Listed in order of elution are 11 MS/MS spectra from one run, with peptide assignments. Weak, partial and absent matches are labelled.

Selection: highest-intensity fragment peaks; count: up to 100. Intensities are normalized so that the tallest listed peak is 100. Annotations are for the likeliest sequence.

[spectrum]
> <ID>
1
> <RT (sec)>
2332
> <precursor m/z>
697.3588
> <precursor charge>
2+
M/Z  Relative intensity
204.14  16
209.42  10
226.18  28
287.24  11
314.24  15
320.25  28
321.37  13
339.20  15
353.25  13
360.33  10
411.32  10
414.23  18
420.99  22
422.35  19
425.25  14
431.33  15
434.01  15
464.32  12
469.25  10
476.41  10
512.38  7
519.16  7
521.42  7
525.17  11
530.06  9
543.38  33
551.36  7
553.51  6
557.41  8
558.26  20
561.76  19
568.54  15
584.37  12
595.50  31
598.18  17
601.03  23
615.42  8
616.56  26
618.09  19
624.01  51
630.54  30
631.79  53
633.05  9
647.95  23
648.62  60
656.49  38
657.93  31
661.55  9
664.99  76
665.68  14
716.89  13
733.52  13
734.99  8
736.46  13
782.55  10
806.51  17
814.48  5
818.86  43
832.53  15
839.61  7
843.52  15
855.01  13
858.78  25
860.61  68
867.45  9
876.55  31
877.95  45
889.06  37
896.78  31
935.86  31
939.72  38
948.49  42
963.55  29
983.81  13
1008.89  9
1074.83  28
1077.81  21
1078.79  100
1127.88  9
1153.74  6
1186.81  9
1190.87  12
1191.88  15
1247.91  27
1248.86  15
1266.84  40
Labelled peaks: 204.14 -> y2, 431.33 -> y4, 519.16 -> y10^2, 543.38 -> b5, 876.55 -> b8, 963.55 -> b9, 1190.87 -> b11, 226.18 -> b2-H2O, 339.20 -> b3-H2O, 656.49 -> b6-H2O, 414.23 -> b4 or y4-NH3
Ranked matches:
- RSIGEMTTSNLGK (very strong)
Modifications: none | Source protein: Winged helix-turn-helix transcriptional regulator (JK351_19885, A0A8T5CSR3) | Measured neutral mass: 1392.703 Da | Order not fixed by the main ion series: R1-I3, G4-E5, M6-T8, N10-L11, G12-K13

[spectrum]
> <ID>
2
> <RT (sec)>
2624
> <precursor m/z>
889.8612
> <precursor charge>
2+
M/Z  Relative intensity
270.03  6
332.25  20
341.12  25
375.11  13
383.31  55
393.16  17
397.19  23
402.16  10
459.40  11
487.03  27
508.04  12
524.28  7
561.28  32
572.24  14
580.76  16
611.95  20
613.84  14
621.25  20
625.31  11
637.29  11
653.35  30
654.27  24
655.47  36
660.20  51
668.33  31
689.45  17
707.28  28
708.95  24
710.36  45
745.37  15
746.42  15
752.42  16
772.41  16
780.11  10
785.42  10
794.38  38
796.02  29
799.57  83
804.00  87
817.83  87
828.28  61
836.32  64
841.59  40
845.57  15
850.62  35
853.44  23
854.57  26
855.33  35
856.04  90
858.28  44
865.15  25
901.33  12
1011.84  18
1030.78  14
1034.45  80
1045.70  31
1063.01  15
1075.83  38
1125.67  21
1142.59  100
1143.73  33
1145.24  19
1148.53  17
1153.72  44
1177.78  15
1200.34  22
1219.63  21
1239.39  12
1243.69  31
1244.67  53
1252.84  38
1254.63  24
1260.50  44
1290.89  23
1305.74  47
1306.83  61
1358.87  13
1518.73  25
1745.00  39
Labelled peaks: 561.28 -> y5, 745.37 -> y7, 1045.70 -> y9, 1142.59 -> y10, 1243.69 -> y11, 1358.87 -> y12, 854.57 -> y15^2, 637.29 -> b6, 1034.45 -> b9, 1305.74 -> b12, 653.35 -> b12^2, 845.57 -> y15-H2O^2, 393.16 -> a4, 1143.73 -> y10 M+1
Ranked matches:
- AGEYDTPYHPSSPDNE (very strong)
Modifications: none | Source protein: Chorismate synthase (aroC, A0A8T5C707) | Measured neutral mass: 1777.708 Da | Order not fixed by the main ion series: G2-Y4, Y8-H9, P10-S11, P13-E16

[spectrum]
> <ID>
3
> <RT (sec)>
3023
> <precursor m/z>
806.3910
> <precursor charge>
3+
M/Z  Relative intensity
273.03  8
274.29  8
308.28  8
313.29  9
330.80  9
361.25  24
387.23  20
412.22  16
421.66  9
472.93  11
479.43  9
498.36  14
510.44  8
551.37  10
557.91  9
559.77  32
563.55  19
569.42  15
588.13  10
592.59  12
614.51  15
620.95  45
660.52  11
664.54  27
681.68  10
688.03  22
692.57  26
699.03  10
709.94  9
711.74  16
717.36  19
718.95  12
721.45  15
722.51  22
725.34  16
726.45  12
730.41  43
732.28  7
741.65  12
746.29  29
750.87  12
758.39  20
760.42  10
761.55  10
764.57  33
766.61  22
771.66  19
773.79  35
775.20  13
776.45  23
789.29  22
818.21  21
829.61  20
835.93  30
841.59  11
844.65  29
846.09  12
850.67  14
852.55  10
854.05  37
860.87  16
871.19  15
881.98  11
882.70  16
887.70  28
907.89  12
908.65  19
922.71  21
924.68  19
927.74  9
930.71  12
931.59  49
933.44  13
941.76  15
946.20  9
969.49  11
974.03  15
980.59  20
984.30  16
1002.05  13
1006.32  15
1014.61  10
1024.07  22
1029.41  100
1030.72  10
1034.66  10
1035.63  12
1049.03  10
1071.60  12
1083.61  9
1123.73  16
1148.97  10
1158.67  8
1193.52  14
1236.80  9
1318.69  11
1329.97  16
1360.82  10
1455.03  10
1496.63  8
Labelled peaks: 361.25 -> y3, 274.29 -> y5^2, 660.52 -> y6, 1034.66 -> y10, 766.61 -> y14^2, 844.65 -> y15^2, 930.71 -> y17^2, 620.95 -> y17^3, 773.79 -> y22^3, 308.28 -> b7^2, 730.41 -> b8, 692.57 -> b13^2, 764.57 -> b15^2, 1029.41 -> b20^2, 273.03 -> y2-NH3
Ranked matches:
- VGSAQDGDRREVLSGETLADADR (moderate)
Measured neutral mass: 2416.151 Da

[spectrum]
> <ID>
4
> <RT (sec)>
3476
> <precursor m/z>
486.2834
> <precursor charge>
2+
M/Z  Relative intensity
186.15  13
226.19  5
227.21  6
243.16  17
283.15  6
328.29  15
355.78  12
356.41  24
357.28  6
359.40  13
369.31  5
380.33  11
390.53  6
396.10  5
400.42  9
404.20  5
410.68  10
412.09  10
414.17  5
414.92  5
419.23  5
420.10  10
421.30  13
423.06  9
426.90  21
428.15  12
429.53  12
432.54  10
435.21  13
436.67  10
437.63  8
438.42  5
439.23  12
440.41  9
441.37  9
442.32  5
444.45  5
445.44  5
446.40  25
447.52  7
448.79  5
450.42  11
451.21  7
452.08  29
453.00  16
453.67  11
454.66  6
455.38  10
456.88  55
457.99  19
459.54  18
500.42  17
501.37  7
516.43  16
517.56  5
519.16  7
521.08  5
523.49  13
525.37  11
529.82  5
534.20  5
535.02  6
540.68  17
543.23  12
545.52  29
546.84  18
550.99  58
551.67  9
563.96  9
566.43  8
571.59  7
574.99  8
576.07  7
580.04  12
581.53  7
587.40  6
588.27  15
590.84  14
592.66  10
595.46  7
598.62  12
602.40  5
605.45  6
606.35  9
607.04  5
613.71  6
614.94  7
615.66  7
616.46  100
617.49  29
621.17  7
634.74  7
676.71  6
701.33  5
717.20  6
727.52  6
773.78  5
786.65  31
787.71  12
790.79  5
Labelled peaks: 359.40 -> y3, 446.40 -> y4, 545.52 -> y5, 616.46 -> y6, 786.65 -> y8, 186.15 -> b2, 243.16 -> b3, 356.41 -> b4, 226.19 -> b3-NH3, 595.46 -> b7-H2O, 328.29 -> a4, 357.28 -> b4 M+1, 447.52 -> y4 M+1, 617.49 -> y6 M+1, 787.71 -> y8 M+1
Ranked matches:
- NAGIAVSLAR (very strong)
Modifications: none | Source protein: Probable bifunctional folylpolyglutamate synthase/dihydropteroate synthase (folCP, D4GW05) | Measured neutral mass: 970.552 Da | Order not fixed by the main ion series: N1-A2, L8-R10

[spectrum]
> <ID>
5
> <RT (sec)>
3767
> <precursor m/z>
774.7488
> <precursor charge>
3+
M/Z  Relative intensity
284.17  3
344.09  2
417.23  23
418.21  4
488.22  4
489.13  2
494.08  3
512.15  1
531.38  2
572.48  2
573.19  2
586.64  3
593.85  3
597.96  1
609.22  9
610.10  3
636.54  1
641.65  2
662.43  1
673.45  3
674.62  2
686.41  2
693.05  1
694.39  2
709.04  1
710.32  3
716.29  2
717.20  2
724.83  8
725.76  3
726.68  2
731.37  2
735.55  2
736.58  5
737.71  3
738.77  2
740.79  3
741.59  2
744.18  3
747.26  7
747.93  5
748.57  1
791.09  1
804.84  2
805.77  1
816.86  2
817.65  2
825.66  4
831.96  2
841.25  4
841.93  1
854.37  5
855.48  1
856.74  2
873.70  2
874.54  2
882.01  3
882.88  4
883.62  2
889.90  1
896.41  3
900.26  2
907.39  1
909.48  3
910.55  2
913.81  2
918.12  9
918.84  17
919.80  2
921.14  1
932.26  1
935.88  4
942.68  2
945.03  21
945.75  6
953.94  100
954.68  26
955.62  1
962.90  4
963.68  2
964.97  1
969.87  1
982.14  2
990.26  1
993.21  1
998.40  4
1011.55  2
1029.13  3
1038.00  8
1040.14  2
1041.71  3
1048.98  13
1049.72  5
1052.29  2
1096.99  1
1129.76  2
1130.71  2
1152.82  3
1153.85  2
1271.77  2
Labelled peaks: 417.23 -> y4, 488.22 -> y5, 673.45 -> y8, 1048.98 -> y22^2, 825.66 -> b16^2, 918.12 -> b19^2, 953.94 -> b20^2, 945.03 -> b20-NH3^2 or b20-H2O^2, 418.21 -> y4 M+1, 489.13 -> y5 M+1
Ranked matches:
- ILTAGGKLPLTKQQAEGGAAPADD (very strong)
Modifications: none | Measured neutral mass: 2321.225 Da | Order not fixed by the main ion series: T3-E16, G17-A19, P21-D24

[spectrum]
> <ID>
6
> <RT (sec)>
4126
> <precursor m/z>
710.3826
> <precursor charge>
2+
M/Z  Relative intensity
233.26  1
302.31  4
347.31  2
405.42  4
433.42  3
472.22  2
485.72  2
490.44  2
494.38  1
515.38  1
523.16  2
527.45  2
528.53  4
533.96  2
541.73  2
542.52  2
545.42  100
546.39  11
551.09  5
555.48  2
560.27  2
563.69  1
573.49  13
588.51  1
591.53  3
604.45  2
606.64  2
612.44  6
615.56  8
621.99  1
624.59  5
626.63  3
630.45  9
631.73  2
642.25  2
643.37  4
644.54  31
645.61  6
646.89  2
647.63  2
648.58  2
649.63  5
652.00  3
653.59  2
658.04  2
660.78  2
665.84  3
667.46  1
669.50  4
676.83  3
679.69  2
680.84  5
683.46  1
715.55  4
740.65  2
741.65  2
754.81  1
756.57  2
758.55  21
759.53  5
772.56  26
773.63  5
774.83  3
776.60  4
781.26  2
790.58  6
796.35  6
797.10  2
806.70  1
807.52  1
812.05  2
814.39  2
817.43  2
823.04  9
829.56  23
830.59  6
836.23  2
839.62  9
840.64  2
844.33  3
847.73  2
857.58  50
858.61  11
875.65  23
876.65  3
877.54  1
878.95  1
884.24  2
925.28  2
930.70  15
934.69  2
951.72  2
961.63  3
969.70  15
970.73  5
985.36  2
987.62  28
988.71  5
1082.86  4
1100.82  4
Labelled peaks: 347.31 -> y3, 545.42 -> y5, 644.54 -> y6, 715.55 -> y7, 772.56 -> y8, 829.56 -> y9, 930.70 -> y10, 987.62 -> y11, 1100.82 -> y12, 433.42 -> b4, 591.53 -> b6, 776.60 -> b9, 875.65 -> b10, 969.70 -> y11-H2O, 615.56 -> y13-H2O^2, 302.31 -> b3-H2O, 573.49 -> b6-H2O, 630.45 -> b7-H2O, 758.55 -> b9-H2O, 857.58 -> b10-H2O, 405.42 -> a4, 546.39 -> y5 M+1, 645.61 -> y6 M+1, 759.53 -> b9-H2O M+1, 773.63 -> y8 M+1, 830.59 -> y9 M+1, 858.61 -> b10-H2O M+1, 876.65 -> b10 M+1, 970.73 -> y11-H2O M+1, 988.71 -> y11 M+1
Ranked matches:
- ATFLGTGGAVPTTAR (very strong)
Modifications: none | Source protein: Ribonuclease Z (rnz, D4GZ88) | Measured neutral mass: 1418.751 Da | Order not fixed by the main ion series: A1-F3, P11-T12, T13-R15

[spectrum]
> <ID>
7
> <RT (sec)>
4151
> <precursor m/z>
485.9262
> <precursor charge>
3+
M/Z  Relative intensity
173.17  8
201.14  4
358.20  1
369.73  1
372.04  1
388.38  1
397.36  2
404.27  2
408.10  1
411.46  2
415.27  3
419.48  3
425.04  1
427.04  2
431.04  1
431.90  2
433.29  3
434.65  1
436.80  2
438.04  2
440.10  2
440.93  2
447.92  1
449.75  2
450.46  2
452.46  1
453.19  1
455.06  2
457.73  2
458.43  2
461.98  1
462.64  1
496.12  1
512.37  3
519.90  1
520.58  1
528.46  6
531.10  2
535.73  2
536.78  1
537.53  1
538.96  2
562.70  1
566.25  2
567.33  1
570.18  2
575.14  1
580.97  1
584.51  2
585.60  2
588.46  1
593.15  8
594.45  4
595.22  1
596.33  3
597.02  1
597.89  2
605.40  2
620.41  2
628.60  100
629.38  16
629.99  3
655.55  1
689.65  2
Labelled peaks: 528.46 -> y8^2, 628.60 -> y10^2, 201.14 -> b2, 173.17 -> a2
Ranked matches:
- TVAELQEM(ox)IHLR (very strong)
Modifications: oxidation on M8 | Source protein: Methylmalonyl Co-A mutase-associated GTPase MeaB (meaB, A0A558G8S4) | Measured neutral mass: 1454.757 Da | Order not fixed by the main ion series: T1-V2, A3-E4, L5-R12

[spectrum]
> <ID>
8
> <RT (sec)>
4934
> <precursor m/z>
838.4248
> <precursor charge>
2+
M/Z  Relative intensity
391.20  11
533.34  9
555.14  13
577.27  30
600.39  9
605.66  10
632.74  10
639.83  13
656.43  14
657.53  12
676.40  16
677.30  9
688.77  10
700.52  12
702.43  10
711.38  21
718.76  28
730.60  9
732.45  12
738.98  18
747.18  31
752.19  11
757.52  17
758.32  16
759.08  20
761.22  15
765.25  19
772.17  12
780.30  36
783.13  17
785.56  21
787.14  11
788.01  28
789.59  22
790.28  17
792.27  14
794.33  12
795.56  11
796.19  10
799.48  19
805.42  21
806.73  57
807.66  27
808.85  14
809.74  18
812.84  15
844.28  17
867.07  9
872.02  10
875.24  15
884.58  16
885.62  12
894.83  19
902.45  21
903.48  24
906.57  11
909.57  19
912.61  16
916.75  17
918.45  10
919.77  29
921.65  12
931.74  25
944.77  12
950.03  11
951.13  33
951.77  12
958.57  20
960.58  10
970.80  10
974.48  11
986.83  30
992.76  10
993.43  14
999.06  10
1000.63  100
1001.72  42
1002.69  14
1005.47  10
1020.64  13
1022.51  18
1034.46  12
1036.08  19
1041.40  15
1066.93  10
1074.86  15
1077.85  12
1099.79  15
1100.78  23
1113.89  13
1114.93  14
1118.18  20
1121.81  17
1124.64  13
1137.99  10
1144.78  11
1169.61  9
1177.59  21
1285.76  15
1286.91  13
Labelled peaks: 656.43 -> y6, 757.52 -> y7, 1000.63 -> y10, 1099.79 -> y11, 1285.76 -> y12, 391.20 -> b3, 577.27 -> b4, 676.40 -> b5, 1020.64 -> b9, 902.45 -> b8-NH3, 1001.72 -> y10 M+1, 1286.91 -> y12 M+1
Ranked matches:
- VYQWVGGETPEAIAR (strong)
Modifications: none | Source protein: Galactonate dehydratase (C498_09976, A0A384K9P1) | Measured neutral mass: 1674.835 Da | Order not fixed by the main ion series: V1-Q3, G6-E8, P10-R15

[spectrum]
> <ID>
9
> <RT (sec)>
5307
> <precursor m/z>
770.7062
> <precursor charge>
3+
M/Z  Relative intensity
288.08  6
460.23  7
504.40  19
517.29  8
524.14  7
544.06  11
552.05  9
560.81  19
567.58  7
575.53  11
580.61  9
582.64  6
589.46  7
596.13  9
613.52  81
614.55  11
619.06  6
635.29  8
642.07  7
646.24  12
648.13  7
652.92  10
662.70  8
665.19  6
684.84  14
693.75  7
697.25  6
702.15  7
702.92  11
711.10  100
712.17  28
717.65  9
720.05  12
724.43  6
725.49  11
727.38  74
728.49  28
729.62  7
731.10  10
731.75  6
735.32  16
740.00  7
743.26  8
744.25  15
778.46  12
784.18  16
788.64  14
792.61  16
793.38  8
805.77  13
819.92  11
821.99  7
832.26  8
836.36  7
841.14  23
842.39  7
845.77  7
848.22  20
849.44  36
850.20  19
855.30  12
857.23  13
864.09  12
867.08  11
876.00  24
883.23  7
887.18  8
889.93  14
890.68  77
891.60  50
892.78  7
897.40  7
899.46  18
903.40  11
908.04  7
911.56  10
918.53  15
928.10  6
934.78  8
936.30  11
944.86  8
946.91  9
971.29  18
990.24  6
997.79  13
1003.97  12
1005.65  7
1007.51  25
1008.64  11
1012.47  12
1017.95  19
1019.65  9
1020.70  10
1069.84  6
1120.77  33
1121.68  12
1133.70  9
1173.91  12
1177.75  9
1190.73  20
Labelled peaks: 613.52 -> y5, 727.38 -> y6, 890.68 -> y7, 1019.65 -> y8, 1133.70 -> y9, 567.58 -> y9^2, 1190.73 -> y10, 596.13 -> y10^2, 731.75 -> y13^2, 1017.95 -> y18^2, 635.29 -> b5, 1007.51 -> b9, 504.40 -> b9^2, 1120.77 -> b10, 560.81 -> b10^2, 1177.75 -> b11, 589.46 -> b11^2, 711.10 -> b13^2, 792.61 -> b14^2, 918.53 -> b8-H2O, 849.44 -> b7 or b15^2, 614.55 -> y5 M+1, 728.49 -> y6 M+1, 891.60 -> y7 M+1, 1008.64 -> b9 M+1, 1121.68 -> b10 M+1
Ranked matches:
- M(ox)ESDRTLSALGNEYNPDILR (very strong)
Modifications: oxidation on M1 | Source protein: Helix-turn-helix domain-containing protein (FQA18_03550, A0A558GDY5) | Measured neutral mass: 2309.097 Da | Order not fixed by the main ion series: M1-E2, S3-R5, T6-L7, S8-A9, P16-R20

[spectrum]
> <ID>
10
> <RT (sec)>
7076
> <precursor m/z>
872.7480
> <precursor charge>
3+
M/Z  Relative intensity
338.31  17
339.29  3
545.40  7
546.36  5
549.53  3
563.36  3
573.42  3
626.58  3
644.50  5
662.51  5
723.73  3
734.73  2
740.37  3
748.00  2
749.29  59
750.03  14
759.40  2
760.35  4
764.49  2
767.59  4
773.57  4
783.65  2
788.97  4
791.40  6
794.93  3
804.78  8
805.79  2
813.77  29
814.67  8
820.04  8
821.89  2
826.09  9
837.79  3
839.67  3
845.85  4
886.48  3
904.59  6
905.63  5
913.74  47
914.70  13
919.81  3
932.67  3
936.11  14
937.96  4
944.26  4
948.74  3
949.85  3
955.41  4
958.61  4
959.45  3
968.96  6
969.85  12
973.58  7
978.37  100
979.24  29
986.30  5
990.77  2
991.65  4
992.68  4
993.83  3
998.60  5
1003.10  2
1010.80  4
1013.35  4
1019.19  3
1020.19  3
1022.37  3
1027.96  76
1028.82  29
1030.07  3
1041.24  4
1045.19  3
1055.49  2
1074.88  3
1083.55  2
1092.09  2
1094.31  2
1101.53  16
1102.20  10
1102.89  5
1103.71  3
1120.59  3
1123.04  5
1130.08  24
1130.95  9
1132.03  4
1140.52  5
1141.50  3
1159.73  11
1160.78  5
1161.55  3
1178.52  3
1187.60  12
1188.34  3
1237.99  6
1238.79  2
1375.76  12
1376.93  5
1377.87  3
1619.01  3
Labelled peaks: 338.31 -> y2, 749.29 -> y12^2, 813.77 -> y13^2, 913.74 -> y15^2, 978.37 -> y16^2, 1027.96 -> y17^2, 1101.53 -> y18^2, 563.36 -> b6, 791.40 -> b8, 886.48 -> b9-H2O
Ranked matches:
- AATDGFVELSEPGMDIVQFRDYR (strong)
Modifications: none | Source protein: ATPase (cpaF, A0A6C0UNM1) | Measured neutral mass: 2615.222 Da | Order not fixed by the main ion series: A1-G5, L9-S10, P12-D21, Y22-R23

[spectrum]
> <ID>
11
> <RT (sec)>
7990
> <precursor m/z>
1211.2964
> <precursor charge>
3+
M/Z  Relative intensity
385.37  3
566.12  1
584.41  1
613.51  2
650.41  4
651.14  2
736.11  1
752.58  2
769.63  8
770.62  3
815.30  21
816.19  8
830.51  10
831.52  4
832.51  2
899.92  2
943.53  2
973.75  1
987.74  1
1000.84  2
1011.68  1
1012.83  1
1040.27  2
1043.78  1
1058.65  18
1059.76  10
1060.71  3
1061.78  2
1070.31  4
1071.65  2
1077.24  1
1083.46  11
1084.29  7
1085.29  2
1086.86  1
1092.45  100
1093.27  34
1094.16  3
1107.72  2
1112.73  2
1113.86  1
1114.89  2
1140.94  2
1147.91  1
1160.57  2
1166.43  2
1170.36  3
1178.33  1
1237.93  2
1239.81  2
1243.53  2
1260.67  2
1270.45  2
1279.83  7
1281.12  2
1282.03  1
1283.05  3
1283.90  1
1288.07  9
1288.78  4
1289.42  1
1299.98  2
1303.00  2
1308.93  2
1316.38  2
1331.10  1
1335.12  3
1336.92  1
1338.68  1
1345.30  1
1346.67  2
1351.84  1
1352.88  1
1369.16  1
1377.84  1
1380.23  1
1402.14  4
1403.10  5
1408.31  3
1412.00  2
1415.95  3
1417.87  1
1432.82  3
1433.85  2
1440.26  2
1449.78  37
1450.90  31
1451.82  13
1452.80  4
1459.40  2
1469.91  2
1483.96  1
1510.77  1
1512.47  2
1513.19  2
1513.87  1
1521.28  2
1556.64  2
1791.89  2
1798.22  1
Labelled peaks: 769.63 -> y6, 385.37 -> y6^2, 650.41 -> y12^2, 815.30 -> y15^2, 1092.45 -> y21^2, 1288.07 -> y24^2, 830.51 -> b7, 1058.65 -> b9, 1449.78 -> b12, 1303.00 -> b24^2, 752.58 -> y6-NH3, 1112.73 -> y10-NH3, 1083.46 -> y21-H2O^2, 770.62 -> y6 M+1, 831.52 -> b7 M+1, 1059.76 -> b9 M+1, 1113.86 -> y10-NH3 M+1, 1450.90 -> b12 M+1
Ranked matches:
- VITNRMDIDEFDPSAIADVTEGLTGSDLRLVLR (strong)
Modifications: none | Measured neutral mass: 3630.867 Da | Order not fixed by the main ion series: V1-D7, I8-D9, E10-D12, P13-D18, V19-E21, G22-T24, G25-D27, L28-R33

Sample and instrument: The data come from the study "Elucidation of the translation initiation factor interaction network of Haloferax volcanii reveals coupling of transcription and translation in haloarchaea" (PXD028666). The specimen is from Haloferax volcanii. Nickel-chelating Sepharose affinity eluates dialyzed, trypsin digested, C18 desalted; nanoLC on 50 cm C18 column, Orbitrap Velos Pro, data-dependent CID or HCD MS/MS; Proteome Discoverer SEQUEST search. The protease here was trypsin. Fragmentation: CID; instrument: LTQ Orbitrap Velos. MS2 resolution: low (0.5 m/z tolerance).